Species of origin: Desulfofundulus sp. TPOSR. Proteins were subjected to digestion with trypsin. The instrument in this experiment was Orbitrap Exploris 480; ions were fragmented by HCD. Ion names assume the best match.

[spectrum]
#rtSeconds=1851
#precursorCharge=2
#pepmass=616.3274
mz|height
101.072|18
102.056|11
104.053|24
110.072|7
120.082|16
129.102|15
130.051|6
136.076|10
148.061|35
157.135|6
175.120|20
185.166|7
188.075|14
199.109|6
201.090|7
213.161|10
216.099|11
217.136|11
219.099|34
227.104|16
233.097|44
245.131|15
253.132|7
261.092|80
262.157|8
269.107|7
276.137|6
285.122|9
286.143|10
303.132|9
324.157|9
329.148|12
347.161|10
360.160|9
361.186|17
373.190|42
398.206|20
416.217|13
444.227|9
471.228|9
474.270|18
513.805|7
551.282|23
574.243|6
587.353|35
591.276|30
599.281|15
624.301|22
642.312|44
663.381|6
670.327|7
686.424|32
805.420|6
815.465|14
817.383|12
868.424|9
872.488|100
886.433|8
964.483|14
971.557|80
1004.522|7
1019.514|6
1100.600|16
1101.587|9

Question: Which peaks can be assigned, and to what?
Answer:
102.06: imm. E
104.05: imm. M
175.12: y1
185.17: int. VL-CO
213.16: int. VL
233.10: a2
261.09: b2
286.14: int. EVG
360.16: b3
361.19: y3
474.27: y4
587.35: y5
686.42: y6
815.47: y7
872.49: y8
971.56: y9
1100.60: y10

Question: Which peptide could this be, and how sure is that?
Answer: MEVGEVLLADR
Confidence in the match: 0.99

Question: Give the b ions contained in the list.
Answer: b2 and b3.

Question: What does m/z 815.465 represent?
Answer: m/z 815.465 is assigned as y7, that is, the last 7 residues (EVLLADR), charge 1+.

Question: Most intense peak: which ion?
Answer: You are looking at y8 at m/z 872.488, which corresponds to the last 8 residues (GEVLLADR), charge 1+.